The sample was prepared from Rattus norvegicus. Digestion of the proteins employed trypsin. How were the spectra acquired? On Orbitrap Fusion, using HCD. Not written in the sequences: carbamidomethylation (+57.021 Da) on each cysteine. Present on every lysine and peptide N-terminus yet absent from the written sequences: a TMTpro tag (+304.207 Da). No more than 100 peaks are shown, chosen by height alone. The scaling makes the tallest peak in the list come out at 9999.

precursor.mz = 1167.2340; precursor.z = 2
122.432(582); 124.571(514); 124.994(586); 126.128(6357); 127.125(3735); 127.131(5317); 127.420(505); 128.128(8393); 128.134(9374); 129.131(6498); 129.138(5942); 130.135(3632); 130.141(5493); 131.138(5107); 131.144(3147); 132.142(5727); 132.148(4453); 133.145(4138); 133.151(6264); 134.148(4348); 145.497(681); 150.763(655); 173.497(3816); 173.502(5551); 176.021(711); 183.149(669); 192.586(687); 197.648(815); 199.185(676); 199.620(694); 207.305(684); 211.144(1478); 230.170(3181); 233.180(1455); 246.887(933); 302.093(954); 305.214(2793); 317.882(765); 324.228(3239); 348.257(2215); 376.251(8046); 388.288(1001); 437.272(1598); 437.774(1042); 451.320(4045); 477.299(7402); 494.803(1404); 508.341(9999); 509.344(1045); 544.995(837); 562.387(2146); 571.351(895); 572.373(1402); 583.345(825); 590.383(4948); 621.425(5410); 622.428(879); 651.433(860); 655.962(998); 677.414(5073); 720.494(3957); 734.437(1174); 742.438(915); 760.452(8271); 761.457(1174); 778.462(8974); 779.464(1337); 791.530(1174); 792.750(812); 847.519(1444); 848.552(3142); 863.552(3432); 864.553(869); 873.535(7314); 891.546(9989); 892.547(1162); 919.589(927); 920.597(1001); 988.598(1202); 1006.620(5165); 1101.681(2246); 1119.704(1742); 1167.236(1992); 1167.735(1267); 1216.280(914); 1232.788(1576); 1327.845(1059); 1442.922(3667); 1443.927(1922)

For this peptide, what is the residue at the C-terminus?
Lysine, i.e. K.

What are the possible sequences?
{"ATISTLPLLISAGAVLGK": "high"}

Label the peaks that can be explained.
- y2+, 508.34
- b6+, 891.55
- reporter, 128.13
- b5+, 778.46
- reporter, 128.13
- b5-H2O+, 760.45
- b1+, 376.25
- b2+, 477.30
- b6-H2O+, 873.54
- reporter, 129.13
- reporter, 126.13
- reporter, 133.15
- reporter, 129.14
- reporter, 132.14
- reporter, 130.14
- y3+, 621.43
- reporter, 127.13
- y8+, 1006.62
- reporter, 131.14
- b4+, 677.41
- b3+, 590.38
- reporter, 132.15
- reporter, 134.15
- reporter, 133.15
- y1+, 451.32
- y4+, 720.49
- reporter, 127.13
- y12+, 1442.92
- reporter, 130.14
- a6+, 863.55
- int. LPL, 324.23
- reporter, 131.14
- y6+, 848.55
- intact tag, 305.21
- b8+, 1101.68
- a1+, 348.26
- a3+, 562.39
- parent++, 1167.24
- y12+ iso1, 1443.93
- y9+, 1119.70
- y10+, 1232.79
- int. LP, 211.14
- b3-H2O+, 572.37
- b5+ iso1, 779.46
- parent++ iso1, 1167.74
- b7+, 988.60
- b5-H2O+ iso1, 761.46
- y5+, 791.53
- b6+ iso1, 892.55
- b10+, 1327.85
- y2+ iso1, 509.34
- y7+ iso1, 920.60
- y7+, 919.59
- y3+ iso1, 622.43
- a6+ iso1, 864.55
- int. LP-CO, 183.15

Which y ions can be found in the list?
y1, y2, y3, y4, y5, y6, y7, y8, y9, y10 and y12.